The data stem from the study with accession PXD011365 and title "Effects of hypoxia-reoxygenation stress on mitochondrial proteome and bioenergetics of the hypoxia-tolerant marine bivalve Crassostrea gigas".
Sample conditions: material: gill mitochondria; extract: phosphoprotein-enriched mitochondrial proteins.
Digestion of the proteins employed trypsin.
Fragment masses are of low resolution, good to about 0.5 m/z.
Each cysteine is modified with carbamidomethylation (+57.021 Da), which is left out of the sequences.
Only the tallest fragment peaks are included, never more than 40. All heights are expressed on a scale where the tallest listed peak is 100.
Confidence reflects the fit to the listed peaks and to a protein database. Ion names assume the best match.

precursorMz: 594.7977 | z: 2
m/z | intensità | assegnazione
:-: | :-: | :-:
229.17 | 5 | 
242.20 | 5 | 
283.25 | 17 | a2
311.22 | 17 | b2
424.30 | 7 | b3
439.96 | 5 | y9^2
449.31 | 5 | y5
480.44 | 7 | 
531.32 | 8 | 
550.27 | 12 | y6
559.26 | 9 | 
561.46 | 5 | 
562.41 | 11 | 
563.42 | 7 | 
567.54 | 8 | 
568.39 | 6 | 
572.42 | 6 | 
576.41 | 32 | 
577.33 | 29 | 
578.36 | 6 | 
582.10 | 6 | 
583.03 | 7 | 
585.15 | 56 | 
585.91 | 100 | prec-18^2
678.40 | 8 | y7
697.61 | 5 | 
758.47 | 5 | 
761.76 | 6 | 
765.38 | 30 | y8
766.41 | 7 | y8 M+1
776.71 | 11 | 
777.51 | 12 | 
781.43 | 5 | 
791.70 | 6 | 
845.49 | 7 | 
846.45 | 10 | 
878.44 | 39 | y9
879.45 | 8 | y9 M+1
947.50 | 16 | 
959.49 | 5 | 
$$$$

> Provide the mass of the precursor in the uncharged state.
Subtract 1.00728 from the m/z and multiply the result by 2: 1187.581 Da.

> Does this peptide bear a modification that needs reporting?
No.

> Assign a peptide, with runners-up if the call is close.
1) YFLSQTSSGAK	0.99

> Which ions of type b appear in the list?
b2 and b3.